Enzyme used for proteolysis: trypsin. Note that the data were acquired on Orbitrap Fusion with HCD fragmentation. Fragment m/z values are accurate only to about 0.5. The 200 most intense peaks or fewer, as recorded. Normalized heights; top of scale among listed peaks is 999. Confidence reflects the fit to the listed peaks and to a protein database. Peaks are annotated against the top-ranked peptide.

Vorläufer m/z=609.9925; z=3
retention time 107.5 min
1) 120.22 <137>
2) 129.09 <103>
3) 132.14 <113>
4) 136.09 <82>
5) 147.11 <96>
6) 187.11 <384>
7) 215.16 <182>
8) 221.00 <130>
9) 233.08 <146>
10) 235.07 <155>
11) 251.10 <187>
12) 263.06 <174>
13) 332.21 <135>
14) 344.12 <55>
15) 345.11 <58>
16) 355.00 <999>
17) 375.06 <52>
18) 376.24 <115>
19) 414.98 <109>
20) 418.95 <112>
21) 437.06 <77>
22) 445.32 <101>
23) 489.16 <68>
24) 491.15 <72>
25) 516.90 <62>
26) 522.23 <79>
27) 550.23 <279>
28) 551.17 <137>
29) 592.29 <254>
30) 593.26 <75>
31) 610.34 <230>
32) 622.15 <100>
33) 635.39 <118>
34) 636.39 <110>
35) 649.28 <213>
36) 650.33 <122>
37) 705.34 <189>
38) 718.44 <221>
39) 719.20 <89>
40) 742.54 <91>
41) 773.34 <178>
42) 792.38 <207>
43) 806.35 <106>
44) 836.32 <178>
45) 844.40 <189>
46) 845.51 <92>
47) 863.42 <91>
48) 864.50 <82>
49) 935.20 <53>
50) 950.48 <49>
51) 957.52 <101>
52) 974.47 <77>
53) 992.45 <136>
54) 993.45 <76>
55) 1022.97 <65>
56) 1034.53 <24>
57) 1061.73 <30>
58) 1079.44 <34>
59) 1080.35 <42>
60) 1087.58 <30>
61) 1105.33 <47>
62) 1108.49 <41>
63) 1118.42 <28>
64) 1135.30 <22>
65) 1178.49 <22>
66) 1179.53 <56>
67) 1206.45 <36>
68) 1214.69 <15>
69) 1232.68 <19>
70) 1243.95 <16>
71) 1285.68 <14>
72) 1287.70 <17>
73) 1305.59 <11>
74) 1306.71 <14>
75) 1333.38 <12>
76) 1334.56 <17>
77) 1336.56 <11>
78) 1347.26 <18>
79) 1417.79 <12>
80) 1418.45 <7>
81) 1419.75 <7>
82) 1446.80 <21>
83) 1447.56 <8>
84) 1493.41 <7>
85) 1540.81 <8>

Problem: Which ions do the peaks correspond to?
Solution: y1 +K 147.11; y3 +NA 332.21; y4 +L 445.32; y5 +F 592.29; y6 +L 705.34; y7 +T 806.35; y9 +GE 992.45; b2 +TL 215.16; b4 +FE 491.15; b5 +M 622.15; b7 +TL 836.32; y1-H2O 129.09; y9-H2O 974.47; y10-H2O 1087.58; b3-H2O 344.12; a2 187.11; y5+i 593.26; y9+i 993.45

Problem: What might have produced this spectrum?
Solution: TLFEMTLGETLFLNAK - 99%

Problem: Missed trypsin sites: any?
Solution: Zero.

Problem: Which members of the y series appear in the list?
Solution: y1, y3, y4, y5, y6, y7 and y9.

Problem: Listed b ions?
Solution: b2, b4, b5 and b7.